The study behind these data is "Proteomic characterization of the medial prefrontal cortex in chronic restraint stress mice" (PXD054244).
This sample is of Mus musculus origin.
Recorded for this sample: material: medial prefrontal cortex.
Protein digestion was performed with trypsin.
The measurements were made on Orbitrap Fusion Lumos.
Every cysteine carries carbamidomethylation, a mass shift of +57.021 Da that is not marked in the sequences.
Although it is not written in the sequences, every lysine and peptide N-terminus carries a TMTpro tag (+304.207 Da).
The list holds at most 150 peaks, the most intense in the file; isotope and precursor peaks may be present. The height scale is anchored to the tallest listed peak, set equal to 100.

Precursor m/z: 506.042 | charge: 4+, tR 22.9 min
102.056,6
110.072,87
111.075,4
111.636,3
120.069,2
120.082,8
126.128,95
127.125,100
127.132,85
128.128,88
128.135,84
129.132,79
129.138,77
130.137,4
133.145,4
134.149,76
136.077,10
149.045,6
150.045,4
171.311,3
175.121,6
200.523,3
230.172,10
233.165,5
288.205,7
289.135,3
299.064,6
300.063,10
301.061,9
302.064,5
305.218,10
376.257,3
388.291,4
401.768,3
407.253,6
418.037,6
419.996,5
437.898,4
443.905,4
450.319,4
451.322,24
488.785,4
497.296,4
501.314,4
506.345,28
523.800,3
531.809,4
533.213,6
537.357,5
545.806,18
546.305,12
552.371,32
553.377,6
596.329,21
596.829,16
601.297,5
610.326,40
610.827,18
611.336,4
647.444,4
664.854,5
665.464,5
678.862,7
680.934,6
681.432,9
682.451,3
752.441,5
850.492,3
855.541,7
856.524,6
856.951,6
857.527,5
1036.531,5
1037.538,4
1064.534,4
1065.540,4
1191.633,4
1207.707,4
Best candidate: RGPPTYNEHITK, confident
Mods: only the fixed ones
Chemical formula: C78[13C]14H147N21[15N]4O25
Theoretical neutral mass: 2020.1351 Da
Share of listed intensity explained: 80%
Bond coverage: 7 of 11
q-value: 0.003
Protein match: Citron Rho-interacting kinase (Cit, P49025)
Measured neutral mass: 2020.139 Da
Ion assignments:
- 451.322: y1
- 552.371: y2
- 665.464: y3
- 401.768: y4(2+)
- 407.253: b5(2+)
- 488.785: b6(2+)
- 545.806: b7(2+)
- 610.326: b8(2+)
- 678.862: b9(2+)
- 647.444: y3-H2O
- 1191.633: y7-NH3
- 596.329: y7-NH3(2+)
- 501.314: b2-NH3
- 102.056: imm E
- 110.072: imm H
- 136.077: imm Y
- 305.218: tag ion
- 126.128: tag reporter
- 127.125: tag reporter
- 127.132: tag reporter
- 128.128: tag reporter
- 128.135: tag reporter
- 129.132: tag reporter
- 129.138: tag reporter
- 130.137: tag reporter
- 133.145: tag reporter
- 134.149: tag reporter
- 111.075: imm H iso1
- 546.305: b7(2+) iso1
- 553.377: y2 iso1
- 596.829: y7-NH3(2+) iso1
- 610.827: b8(2+) iso1